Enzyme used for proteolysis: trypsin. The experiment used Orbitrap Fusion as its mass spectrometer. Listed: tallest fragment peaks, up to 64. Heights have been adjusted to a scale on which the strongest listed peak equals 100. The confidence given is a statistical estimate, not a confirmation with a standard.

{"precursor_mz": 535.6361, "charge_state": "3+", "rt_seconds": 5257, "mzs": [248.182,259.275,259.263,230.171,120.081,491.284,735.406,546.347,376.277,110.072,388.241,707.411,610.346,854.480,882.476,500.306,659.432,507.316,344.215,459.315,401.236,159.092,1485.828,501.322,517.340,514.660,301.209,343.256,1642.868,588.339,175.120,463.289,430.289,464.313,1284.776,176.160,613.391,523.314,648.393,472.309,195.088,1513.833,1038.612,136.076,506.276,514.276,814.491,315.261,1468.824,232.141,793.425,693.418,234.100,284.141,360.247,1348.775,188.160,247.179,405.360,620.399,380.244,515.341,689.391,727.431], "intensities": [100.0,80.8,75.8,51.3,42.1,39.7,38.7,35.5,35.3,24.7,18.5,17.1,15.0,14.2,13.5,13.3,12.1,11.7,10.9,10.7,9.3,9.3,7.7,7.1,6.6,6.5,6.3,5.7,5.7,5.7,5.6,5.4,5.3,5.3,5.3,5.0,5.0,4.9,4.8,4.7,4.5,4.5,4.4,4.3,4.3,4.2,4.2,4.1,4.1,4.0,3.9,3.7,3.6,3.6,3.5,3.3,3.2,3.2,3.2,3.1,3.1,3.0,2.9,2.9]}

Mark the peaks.
y1 at 376.28, y2 at 523.31, y3 at 610.35, b1 at 344.22, b2 at 491.28, b3 at 588.34, b4 at 735.41, b5 at 882.48, y2-CH4SO at 459.32, y3-CH4SO at 546.35, y4-CH4SO at 659.43, a2 at 463.29, a4 at 707.41, a5 at 854.48, F immonium at 120.08, tag ion at 230.17

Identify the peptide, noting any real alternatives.
(+229.16)-NFPFFLSM(+15.99)K(+229.16)
Certainty: 99%